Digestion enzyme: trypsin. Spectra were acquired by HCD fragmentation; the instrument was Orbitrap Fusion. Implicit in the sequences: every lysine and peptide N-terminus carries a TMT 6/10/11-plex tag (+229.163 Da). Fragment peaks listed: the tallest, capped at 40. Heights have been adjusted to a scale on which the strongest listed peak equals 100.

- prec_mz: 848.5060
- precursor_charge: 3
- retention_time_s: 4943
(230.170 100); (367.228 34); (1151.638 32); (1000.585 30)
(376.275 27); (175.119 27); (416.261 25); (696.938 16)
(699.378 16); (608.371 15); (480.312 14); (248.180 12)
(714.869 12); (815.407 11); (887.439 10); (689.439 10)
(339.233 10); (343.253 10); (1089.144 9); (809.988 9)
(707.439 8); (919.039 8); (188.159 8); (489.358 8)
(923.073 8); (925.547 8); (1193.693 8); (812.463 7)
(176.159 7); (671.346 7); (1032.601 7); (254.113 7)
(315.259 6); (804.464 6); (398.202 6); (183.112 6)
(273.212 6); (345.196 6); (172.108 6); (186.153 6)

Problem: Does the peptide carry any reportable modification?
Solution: No, there is none to report.

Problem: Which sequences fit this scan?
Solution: HIQVTGGLKPELLPADQLR
P(correct): 0.99

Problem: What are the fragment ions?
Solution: 175.119 -> y(1) | 230.170 -> cleaved tag | 339.233 -> a(1) | 367.228 -> b(1) | 416.261 -> y(3) | 480.312 -> b(2) | 608.371 -> b(3) | 696.938 -> b(9)^2 | 699.378 -> y(6) | 707.439 -> b(4) | 809.988 -> b(11)^2 | 812.463 -> y(7) | 919.039 -> y(15)^2 | 923.073 -> b(13)^2 | 925.547 -> y(8) | 1032.601 -> y(17)^2 | 1089.144 -> y(18)^2 | 1151.638 -> y(10)

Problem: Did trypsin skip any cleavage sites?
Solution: No site was missed.

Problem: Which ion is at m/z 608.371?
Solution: Ion b(3) is the peak at m/z 608.371: the first 3 residues (HIQ), charge 1+.

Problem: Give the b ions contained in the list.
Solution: b1, b2, b3, b4, b9, b11 and b13.

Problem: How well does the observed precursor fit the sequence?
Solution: From the calculated m/z, 848.5073, an error of -1.5 ppm follows.